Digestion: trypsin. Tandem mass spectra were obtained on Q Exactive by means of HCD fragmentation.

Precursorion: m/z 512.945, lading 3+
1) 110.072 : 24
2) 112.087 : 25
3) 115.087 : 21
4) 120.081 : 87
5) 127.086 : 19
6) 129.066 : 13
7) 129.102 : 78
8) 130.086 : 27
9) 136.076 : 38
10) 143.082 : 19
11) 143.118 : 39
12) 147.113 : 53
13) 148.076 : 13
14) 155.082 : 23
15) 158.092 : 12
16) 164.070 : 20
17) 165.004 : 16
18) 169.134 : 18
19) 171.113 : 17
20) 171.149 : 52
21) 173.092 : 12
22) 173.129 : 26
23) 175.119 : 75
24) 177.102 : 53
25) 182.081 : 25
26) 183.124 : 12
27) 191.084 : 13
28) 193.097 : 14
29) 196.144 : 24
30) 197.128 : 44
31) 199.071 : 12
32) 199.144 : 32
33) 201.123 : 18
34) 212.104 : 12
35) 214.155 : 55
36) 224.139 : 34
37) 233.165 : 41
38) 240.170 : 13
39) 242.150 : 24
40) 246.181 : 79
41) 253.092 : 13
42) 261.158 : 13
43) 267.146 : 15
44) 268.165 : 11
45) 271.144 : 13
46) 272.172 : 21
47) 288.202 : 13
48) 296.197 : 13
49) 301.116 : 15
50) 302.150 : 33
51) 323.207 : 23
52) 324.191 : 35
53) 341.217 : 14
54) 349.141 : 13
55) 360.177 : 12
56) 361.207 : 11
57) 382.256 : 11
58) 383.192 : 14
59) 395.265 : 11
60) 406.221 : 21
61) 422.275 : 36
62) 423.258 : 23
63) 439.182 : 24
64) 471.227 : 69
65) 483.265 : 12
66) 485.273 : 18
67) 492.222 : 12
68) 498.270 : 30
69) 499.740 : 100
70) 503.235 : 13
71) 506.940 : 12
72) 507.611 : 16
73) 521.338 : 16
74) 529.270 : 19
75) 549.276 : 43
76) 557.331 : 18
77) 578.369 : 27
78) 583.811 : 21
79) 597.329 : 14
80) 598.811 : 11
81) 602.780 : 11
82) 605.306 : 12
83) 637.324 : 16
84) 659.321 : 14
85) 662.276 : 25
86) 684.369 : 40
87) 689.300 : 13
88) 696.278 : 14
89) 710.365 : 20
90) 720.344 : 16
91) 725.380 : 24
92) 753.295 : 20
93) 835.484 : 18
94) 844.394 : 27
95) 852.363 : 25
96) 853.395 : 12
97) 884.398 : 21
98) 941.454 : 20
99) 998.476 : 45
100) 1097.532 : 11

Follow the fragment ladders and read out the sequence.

A neutral mass of 1535.813 Da follows from the precursor at m/z 512.945 with charge 3+.

y ladder as read from the C-terminus, with water plus a proton (19.018) as the base:
y1 147.113: +128.095 = K
y2 246.181: +99.068 = V
y3 361.207: +115.026 = D
y4 498.270: +137.063 = H
y5 597.329: +99.059 = V
y6 684.369: +87.040 = S
y7 844.394: +160.025 = C(+57.02)
y8 941.454: +97.060 = P
y9 998.476: +57.022 = G
y10 1097.532: +99.056 = V
From the last y ion to the whole peptide (MH+): 439.29 = an unread stretch

b-ion series, N-terminus onward, starting at 1.007 (a proton):
b2 242.150: +241.143 = tentatively L/I + Q, order unknown
b3 341.217: +99.067 = V

Across the two ladders, b 341.217 to the complement of y 1097.532: 99.08 = V

What the steps support is [gap 241.143]VVVGPC[Carbamidomethyl]SVHDVK; they leave the rest open.

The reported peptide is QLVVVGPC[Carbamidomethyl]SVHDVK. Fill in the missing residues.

241.143 = QL (calculated 241.143)
Its calculated mass is 1535.813 Da, and the precursor gives 1535.813.

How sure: firm, 99%
Fragment ions:
  110.072 H immonium
  129.102 y1-H2O+
  130.086 y1-NH3+
  147.113 y1+
  214.155 a2+
  224.139 b2-H2O+
  242.150 b2+
  246.181 y2+
  323.207 b3-H2O+
  324.191 b3-NH3+
  341.217 b3+
  361.207 y3+
  422.275 b4-H2O+
  423.258 b4-NH3+
  471.227 y8++
  498.270 y4+
  499.740 y9++
  506.940 precursor-H2O+++
  521.338 b5-H2O+
  549.276 y10++
  578.369 b6-H2O+
  597.329 y5+
  598.811 y11++
  637.324 b12-H2O++
  684.369 y6+
  696.278 int(PC[Carbamidomethyl]SVHD)
  844.394 y7+
  941.454 y8+
  998.476 y9+
  1097.532 y10+